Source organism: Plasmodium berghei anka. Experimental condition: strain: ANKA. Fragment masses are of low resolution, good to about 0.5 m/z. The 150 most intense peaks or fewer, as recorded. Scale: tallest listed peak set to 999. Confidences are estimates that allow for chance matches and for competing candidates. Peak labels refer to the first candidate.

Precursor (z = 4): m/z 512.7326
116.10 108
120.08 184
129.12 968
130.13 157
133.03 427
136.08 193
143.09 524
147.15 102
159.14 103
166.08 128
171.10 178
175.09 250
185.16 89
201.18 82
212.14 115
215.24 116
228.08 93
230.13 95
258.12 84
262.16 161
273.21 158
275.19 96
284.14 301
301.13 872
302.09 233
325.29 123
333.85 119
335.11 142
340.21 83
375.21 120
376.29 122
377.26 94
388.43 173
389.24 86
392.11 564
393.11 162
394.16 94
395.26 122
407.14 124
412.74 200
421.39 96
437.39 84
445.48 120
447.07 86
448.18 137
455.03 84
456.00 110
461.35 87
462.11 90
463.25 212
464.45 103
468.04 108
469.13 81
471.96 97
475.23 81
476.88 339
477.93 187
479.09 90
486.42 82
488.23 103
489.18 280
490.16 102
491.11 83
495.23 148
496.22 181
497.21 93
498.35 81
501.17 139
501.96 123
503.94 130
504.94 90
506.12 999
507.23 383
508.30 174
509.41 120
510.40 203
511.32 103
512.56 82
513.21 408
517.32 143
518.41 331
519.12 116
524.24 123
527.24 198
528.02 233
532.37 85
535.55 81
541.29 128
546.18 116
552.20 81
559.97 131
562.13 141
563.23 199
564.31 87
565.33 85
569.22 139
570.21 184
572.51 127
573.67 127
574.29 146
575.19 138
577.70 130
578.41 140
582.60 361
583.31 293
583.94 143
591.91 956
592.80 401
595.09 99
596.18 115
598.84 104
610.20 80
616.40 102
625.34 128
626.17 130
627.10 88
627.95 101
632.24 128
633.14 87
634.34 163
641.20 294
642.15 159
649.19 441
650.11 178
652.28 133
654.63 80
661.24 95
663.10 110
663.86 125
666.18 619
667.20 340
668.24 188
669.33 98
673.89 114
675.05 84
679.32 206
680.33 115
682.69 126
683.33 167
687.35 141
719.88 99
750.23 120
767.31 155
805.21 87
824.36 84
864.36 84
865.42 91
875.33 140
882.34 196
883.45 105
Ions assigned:
* 175.09 = y1
* 335.11 = y2
* 392.11 = y3
* 506.12 = y4
* 666.18 = y5
* 767.31 = y6
* 301.13 = b2
* 475.23 = b4
* 574.29 = b5
* 687.35 = b6
* 824.36 = b7
* 476.88 = b8^2
* 527.24 = b9^2
* 591.91 = b10^2
* 649.19 = y5-NH3
* 518.41 = b9-H2O^2
* 393.11 = y3 isotope
* 507.23 = y4 isotope
* 650.11 = y5-NH3 isotope
* 667.20 = y5 isotope
Match: YHSSVLHQTEVTC(cam)NGC(cam)R
Assignment confidence: near certain
Modifications: carbamidomethylation on C13 and carbamidomethylation on C16
Elemental formula: C83H130N28O29S2
Calculated monoisotopic mass: 2046.9000 Da
Mass error: +0.6 ppm
Matched intensity: 28%
Precursor neutral mass: 2046.901 Da
Residues the ladder does not order: Y1-H2